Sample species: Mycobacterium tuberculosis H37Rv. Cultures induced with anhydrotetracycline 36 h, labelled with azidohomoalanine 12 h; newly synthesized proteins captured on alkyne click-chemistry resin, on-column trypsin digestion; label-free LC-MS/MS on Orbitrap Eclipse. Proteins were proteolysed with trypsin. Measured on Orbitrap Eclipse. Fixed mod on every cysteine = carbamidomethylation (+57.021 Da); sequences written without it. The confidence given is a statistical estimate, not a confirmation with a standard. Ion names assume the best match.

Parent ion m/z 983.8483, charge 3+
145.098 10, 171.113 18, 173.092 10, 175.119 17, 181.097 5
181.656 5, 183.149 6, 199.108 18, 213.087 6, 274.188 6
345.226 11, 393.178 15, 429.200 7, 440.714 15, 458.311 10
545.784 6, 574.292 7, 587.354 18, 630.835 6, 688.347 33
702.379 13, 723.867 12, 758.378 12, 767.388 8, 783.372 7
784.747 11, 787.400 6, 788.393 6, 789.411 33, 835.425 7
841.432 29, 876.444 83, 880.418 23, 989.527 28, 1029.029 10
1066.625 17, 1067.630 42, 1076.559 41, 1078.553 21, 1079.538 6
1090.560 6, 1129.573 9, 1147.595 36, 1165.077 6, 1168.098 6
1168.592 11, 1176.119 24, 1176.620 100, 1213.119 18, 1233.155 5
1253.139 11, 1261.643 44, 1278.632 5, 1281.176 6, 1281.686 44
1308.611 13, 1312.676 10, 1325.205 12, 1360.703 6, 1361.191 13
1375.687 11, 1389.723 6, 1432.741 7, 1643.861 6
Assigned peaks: 1176.119 = y(21) 2+; 175.119 = y(1); 1168.592 = y(10); 173.092 = b(2); 145.098 = a(2); 1079.538 = y(9)-H2O; 1281.176 = y(23) 2+
Best hit: TAESPIPVVSTAFRPIDANELAHNPFR - 60%
Precursor neutral mass: 2948.523 Da